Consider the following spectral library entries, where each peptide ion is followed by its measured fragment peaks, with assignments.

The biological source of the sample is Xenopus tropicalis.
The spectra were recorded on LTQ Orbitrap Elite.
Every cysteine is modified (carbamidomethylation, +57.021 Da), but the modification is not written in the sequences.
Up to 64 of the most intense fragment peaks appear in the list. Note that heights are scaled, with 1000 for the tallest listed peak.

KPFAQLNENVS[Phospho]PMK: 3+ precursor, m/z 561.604
120.081 | 313 [imm F]
129.102 | 714 [y1-H2O]
130.086 | 106 [y1-NH3]
136.075 | 116
147.112 | 403 [y1]
153.102 | 89
173.130 | 83
175.118 | 154
188.073 | 102
217.134 | 144 [int(PF-CO)]
219.177 | 81
226.155 | 208 [b2]
233.095 | 117
245.127 | 139 [int(PF)]
257.139 | 90
263.629 | 83
278.153 | 95 [y2]
294.901 | 85
298.120 | 175
316.167 | 83 [int(PFA)]
327.184 | 85
329.191 | 189
355.214 | 169 [b3-H2O]
375.206 | 417 [y3]
442.416 | 81
444.222 | 337 [y4-H3PO4]
444.270 | 149
446.133 | 91
460.232 | 92
461.289 | 312
462.286 | 105
543.293 | 593 [y5-H3PO4]
555.292 | 190 [b5-NH3]
572.318 | 1000 [b5]
604.324 | 95
657.332 | 129 [y6-H3PO4]
685.402 | 383 [b6]
686.418 | 191
755.318 | 103 [y6]
769.353 | 113
786.383 | 128 [y7-H3PO4]
861.358 | 386
866.365 | 189
883.405 | 133
900.417 | 125 [y8-H3PO4]
990.404 | 344
Posterior probability: 0.99

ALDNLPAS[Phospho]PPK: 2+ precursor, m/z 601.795
84.045 | 124
84.081 | 149 [imm K-NH3]
86.097 | 594 [imm L/I]
88.040 | 113 [imm D]
102.055 | 114
104.053 | 107
110.071 | 212
120.081 | 103
129.102 | 196 [y1-H2O]
133.060 | 253
136.075 | 41
141.065 | 77
147.112 | 48 [y1]
157.133 | 659 [a2]
157.145 | 35
167.080 | 35
175.119 | 44
185.128 | 378 [b2]
200.139 | 33 [int(NL-CO)]
225.196 | 46
227.065 | 93
228.134 | 38 [int(NL)]
229.118 | 76 [int(LD)]
230.076 | 218 [int(DN)]
244.091 | 164
244.166 | 84 [y2]
253.190 | 39
264.134 | 39
284.087 | 42
300.153 | 165 [b3]
301.113 | 184
329.190 | 35
341.217 | 630 [y3]
343.159 | 215 [int(LDN)]
365.217 | 32
369.176 | 194
372.151 | 35
376.219 | 82
386.199 | 34 [a4]
392.227 | 48
393.211 | 161
397.170 | 103 [b4-NH3]
410.238 | 374 [y4-H3PO4]
414.196 | 163 [b4]
460.229 | 45
481.275 | 89 [y5-H3PO4]
482.257 | 178
499.291 | 38 [a5]
505.258 | 33
509.270 | 40 [b5-H2O]
527.279 | 154 [b5]
578.327 | 1000 [y6-H3PO4]
604.327 | 137
676.304 | 438 [y6]
691.408 | 78 [y7-H3PO4]
717.410 | 153
789.388 | 36 [y7]
800.380 | 150
805.444 | 83
830.488 | 77
902.498 | 33
903.436 | 50 [y8]
920.482 | 250 [y9-H3PO4]
958.547 | 155
Posterior probability: 0.99

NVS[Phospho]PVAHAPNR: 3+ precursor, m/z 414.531
86.096 | 364
87.055 | 126 [a1]
88.040 | 1000
97.420 | 88
102.054 | 241
110.071 | 854 [imm H]
110.270 | 54
120.080 | 88
127.086 | 73
129.102 | 732
130.086 | 102
139.085 | 67
141.101 | 243 [int(AP-CO)]
147.112 | 94
149.030 | 57
167.081 | 106
169.097 | 148 [int(AP)]
169.133 | 105
175.118 | 390 [y1]
185.091 | 70
186.123 | 662 [a2]
214.118 | 86 [b2]
234.143 | 80
259.387 | 62
266.149 | 325
276.133 | 86
297.658 | 97 [y5++]
300.672 | 95
304.919 | 64
333.177 | 211 [y6++]
344.975 | 366
375.201 | 97
386.213 | 620 [y3]
387.173 | 252
431.236 | 114 [y8++]
457.249 | 644 [y4]
465.746 | 149 [y9-H3PO4++]
470.369 | 67
470.738 | 100
474.243 | 82
479.745 | 71
520.274 | 449
594.306 | 548 [y5]
665.345 | 819 [y6]
666.340 | 261 [y6 iso1]
764.403 | 94 [y7]
Posterior probability: 0.99

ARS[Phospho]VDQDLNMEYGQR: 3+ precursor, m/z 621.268
129.102 | 454
130.085 | 46
131.081 | 48
136.075 | 96 [imm Y]
147.112 | 101
148.059 | 60
158.981 | 38
159.076 | 36
165.971 | 36
169.059 | 40
170.092 | 61
175.118 | 284 [y1]
201.123 | 75
212.103 | 54
228.134 | 53 [int(LN)]
240.134 | 51
244.092 | 69 [int(DQ)]
246.092 | 44 [int(NM)]
257.137 | 66
275.169 | 55
343.171 | 83 [y3-NH3]
345.223 | 55
349.149 | 64 [int(YGQ)]
360.199 | 385 [y3]
396.237 | 87 [b4-H3PO4]
434.906 | 46
506.237 | 96 [y4-NH3]
511.261 | 93 [b5-H3PO4]
523.261 | 1000 [y4]
589.291 | 72
609.239 | 201 [b5]
634.294 | 65 [y5-H2O]
639.319 | 54 [b6-H3PO4]
652.304 | 684 [y5]
737.306 | 82 [b6]
754.344 | 511 [b7-H3PO4]
783.339 | 455 [y6]
784.355 | 58 [y6 iso1]
852.319 | 678 [b7]
867.438 | 70 [b8-H3PO4]
880.365 | 227 [y7-NH3]
897.385 | 627 [y7]
947.416 | 58
965.427 | 87
981.467 | 58 [b9-H3PO4]
1042.517 | 60
1079.455 | 102 [b9]
Posterior probability: 0.99